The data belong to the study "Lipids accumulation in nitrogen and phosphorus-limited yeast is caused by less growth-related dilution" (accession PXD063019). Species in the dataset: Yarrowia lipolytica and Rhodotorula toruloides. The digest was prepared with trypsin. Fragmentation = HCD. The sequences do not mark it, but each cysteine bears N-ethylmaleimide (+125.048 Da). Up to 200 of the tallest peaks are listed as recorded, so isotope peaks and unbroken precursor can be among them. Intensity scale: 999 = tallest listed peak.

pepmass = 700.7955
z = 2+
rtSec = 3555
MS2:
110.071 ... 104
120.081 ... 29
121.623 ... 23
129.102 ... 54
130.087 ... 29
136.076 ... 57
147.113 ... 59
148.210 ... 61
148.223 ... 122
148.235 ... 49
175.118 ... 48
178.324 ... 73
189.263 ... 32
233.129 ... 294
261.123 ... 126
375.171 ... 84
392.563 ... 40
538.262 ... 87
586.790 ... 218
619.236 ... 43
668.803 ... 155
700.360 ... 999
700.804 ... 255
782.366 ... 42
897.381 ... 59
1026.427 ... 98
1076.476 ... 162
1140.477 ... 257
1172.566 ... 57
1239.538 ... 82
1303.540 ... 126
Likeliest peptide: PYNEDFM[+15.9949]LCK
Chance of being right: 99%
Could also be: none
Formula: C62H89N13O20S2 | Precursor mass error: -1.7 ppm | Explained intensity: 51% | Backbone bonds with an ion: 7 of 9 | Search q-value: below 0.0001 | Residues whose order the peaks leave open: F6-L8
Fragment ions: 120.081 -> imm. F | 129.102 -> y1-H2O | 130.087 -> y1-NH3 | 136.076 -> imm. Y | 147.113 -> y1 | 233.129 -> a2 | 261.123 -> b2 | 375.171 -> b3 | 619.236 -> b5 | 668.803 -> parent-CH4SO^2 | 700.804 -> parent^2 | 782.366 -> y5 | 897.381 -> y6 | 1026.427 -> b8 | 1076.476 -> y8-CH4SO | 1140.477 -> y8 | 1239.538 -> y9-CH4SO | 1303.540 -> y9